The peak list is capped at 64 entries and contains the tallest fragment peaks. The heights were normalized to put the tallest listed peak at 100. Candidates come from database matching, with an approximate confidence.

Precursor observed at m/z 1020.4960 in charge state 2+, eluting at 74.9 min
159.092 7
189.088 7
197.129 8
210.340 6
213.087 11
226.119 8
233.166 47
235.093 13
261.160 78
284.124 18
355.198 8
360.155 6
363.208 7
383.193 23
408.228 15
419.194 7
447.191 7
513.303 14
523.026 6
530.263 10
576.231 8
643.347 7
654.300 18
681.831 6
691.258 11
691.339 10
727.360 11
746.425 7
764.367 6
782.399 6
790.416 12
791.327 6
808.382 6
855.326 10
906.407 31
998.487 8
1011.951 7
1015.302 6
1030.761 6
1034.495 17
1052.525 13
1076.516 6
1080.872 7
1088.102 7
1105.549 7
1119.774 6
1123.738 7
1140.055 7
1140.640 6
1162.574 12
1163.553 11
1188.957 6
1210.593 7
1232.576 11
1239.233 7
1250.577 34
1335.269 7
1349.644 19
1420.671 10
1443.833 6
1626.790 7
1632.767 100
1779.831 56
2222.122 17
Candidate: FLFPDAVSEKPLDGTTSTD [99%]
Modifications: none | Elemental formula: C91H138N20O33 | Monoisotopic mass: 2038.9735 Da | Error: +1.9 ppm | Explained intensity: 61% | Cleavages seen: 9 of 18 | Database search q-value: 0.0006 | Organism: Homo sapiens | Residues the ladder does not order: F1-L2, P4-D5, P11-S17, T18-D19
Peak labels: 189.088 -> internal TS, 213.087 -> internal PD, 233.166 -> a2, 235.093 -> y2, 261.160 -> b2, 284.124 -> internal PDA, 355.198 -> internal EKP, 360.155 -> internal FPD, 383.193 -> internal PDAV, 408.228 -> b3, 691.339 -> b6, 790.416 -> b7, 906.407 -> y9, 1034.495 -> y10, 1163.553 -> y11, 1232.576 -> y12-H2O, 1250.577 -> y12, 1349.644 -> y13, 1420.671 -> y14, 1632.767 -> y16, 1779.831 -> y17

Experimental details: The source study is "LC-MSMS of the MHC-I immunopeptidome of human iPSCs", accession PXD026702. Material from Homo sapiens was analysed. The study profiles MHC class I-presented peptides of human induced pluripotent stem cells to find pluripotency-associated peptides that could serve as shared tumor-specific antigens. Three iPSC lines were analysed either untreated or after interferon gamma treatment to raise MHC-I levels, each in two technical injections. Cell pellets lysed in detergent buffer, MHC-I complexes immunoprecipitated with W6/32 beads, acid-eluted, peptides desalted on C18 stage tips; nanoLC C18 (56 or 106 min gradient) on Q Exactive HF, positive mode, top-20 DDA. Sample details: strain: Fibro-iPSC; material: cells; treatment: untreated; extract: MHC class I immunoprecipitation (W6/32). These are peptides measured without any protease digest. MS used: Q Exactive HF.